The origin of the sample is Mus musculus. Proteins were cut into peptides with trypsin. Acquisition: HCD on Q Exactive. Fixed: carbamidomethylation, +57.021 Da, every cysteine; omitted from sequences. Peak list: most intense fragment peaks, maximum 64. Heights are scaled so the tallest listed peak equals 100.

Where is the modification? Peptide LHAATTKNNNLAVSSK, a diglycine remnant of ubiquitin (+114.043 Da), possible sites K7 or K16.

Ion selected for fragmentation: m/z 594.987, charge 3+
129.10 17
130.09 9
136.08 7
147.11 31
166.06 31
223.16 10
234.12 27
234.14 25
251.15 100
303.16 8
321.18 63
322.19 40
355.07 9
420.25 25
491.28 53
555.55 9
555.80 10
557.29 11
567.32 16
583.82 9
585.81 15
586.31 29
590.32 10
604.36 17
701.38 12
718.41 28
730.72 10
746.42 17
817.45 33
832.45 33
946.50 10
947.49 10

The site is K7, that is, LHAATTK(gg)NNNLAVSSK. On the basis of y1+ at 147.11, y3+ at 321.18 and y5+ at 491.28, the site that fits is K7, not K16.

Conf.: 99%
Fragment matches: 251.15 b2+ | 321.18 y3+ | 491.28 y5+ | 322.19 b3+ | 832.45 y8+ | 147.11 y1+ | 718.41 y7+ | 234.14 y2+ | 420.25 y4+ | 604.36 y6+ | 129.10 y1-H2O+ | 585.81 y10-H2O++ | 701.38 y7-NH3+ | 557.29 y15+++ | 223.16 a2+ | 947.49 y9+ iso1 | 946.50 y9+ | 130.09 y1-NH3+ | 303.16 y3-H2O+